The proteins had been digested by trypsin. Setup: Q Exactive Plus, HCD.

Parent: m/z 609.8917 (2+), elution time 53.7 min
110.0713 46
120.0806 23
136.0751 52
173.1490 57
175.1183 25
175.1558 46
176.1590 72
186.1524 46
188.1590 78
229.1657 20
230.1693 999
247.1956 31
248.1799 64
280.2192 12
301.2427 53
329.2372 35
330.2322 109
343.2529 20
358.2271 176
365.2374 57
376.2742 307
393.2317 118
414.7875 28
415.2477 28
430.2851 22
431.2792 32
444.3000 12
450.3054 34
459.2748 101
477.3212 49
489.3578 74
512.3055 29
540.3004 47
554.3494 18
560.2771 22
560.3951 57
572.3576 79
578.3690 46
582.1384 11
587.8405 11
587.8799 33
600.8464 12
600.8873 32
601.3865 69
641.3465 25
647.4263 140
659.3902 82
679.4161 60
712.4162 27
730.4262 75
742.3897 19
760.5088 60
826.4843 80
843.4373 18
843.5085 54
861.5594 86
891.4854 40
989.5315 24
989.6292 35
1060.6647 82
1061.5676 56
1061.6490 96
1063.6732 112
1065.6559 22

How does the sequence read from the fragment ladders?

Given a precursor m/z of 609.8917 and a charge of 2+, the neutral mass equals 1217.769 Da.

y ladder from the C-terminus, baseline water + proton = 19.018:
y1 376.2742: +357.2564 = K(+229.16)
y2 489.3578: +113.0836 = L/I
y3 560.3951: +71.0373 = A
y4 647.4263: +87.0312 = S
y5 760.5088: +113.0825 = L/I
y6 861.5594: +101.0506 = T
Beyond the last y ion, up to the whole peptide (MH+): 357.22 = Q with the terminal +229.16

b-ion series, N-terminus onward, starting at 1.007 (a proton):
b1 358.2271: +357.2198 = Q with the terminal +229.16
b2 459.2748: +101.0477 = T
b3 572.3576: +113.0828 = L/I
b4 659.3902: +87.0326 = S
b5 730.4262: +71.0360 = A
b6 843.5085: +113.0823 = L/I
Spacing between the final b ion and MH+ minus water: 357.26 = K(+229.16)

Answer: the peptide is (tmt)-QTLSALK(tmt), with calculated mass 1217.775 Da. Note that the steps do not separate L from I.

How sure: 0.99
Peak identities: 230.17 cleaved tag, 376.27 y1+, 358.23 b1+, 647.43 y4+, 330.23 a1+, 459.27 b2+, 861.56 y6+, 659.39 b4+, 826.48 b6-NH3+, 572.36 b3+, 730.43 b5+, 489.36 y2+, 760.51 y5+, 560.40 y3+, 843.51 b6+, 600.89 prec-H2O++, 431.28 y6++, 712.42 b5-H2O+, 554.35 b3-H2O+